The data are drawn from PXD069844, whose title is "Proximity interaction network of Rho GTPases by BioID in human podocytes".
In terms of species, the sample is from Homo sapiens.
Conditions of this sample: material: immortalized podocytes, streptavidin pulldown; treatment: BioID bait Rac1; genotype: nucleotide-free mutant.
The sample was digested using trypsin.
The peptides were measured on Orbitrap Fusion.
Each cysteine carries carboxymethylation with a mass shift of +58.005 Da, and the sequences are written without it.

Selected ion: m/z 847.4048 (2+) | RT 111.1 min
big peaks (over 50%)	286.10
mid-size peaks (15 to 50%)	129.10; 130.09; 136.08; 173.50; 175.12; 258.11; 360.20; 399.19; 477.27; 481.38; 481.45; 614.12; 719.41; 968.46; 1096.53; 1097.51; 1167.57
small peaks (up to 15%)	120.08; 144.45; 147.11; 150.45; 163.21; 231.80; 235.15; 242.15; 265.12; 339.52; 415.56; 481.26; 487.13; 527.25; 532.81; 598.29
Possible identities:
  [Formyl]-ADALQAGASQFETSAAK (0.40)
Precursor neutral mass: 1692.795 Da
Peak assignments: 147.11 y1 +K, 477.27 y5, 968.46 y9, 1096.53 y11 +GA, 1167.57 y12 +A, 286.10 b3 +[Formyl]-ADA, 399.19 b4 +L, 527.25 b5 +Q, 598.29 b6 +A, 129.10 y1-H2O, 130.09 y1-NH3, 258.11 a3, 242.15 int. LQ, 120.08 immonium F